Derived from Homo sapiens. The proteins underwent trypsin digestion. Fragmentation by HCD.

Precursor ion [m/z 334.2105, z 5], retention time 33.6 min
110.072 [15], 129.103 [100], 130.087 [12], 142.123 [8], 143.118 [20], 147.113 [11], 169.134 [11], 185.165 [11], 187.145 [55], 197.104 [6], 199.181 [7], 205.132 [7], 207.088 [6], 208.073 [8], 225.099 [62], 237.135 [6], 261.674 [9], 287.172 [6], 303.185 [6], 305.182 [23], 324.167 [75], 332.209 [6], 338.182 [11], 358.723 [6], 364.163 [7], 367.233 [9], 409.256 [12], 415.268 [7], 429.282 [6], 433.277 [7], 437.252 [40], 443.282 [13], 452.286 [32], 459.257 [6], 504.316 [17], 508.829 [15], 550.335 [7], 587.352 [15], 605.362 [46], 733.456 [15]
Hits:
1. TISHVIIGLKTAKGTK	0.99
Formula: C75H135N21O21 | Share of listed intensity explained: 84% | Bond coverage: 8 of 15 | Protein's organism: Homo sapiens | Observed mass: 1666.016 Da
Peak identities: 129.103 = y1-H2O, 324.167 = int. SHV, 225.099 = int. SH, 187.145 = a2, 605.362 = y6, 437.252 = int. ISHV, 452.286 = y9 2+, 305.182 = y3, 504.316 = y5, 733.456 = y7, 508.829 = y10 2+, 110.072 = immonium H, 587.352 = y6-H2O, 443.282 = y9-H2O 2+, 130.087 = y1-NH3, 147.113 = y1, 338.182 = int. ISH, 367.233 = y7 2+, 415.268 = y4-H2O, 433.277 = y4, 287.172 = y3-H2O, 197.104 = int. SH-CO, 429.282 = int. KTAK, 207.088 = int. SH-H2O, 237.135 = int. HV, 303.185 = y6 2+, 358.723 = y7-NH3 2+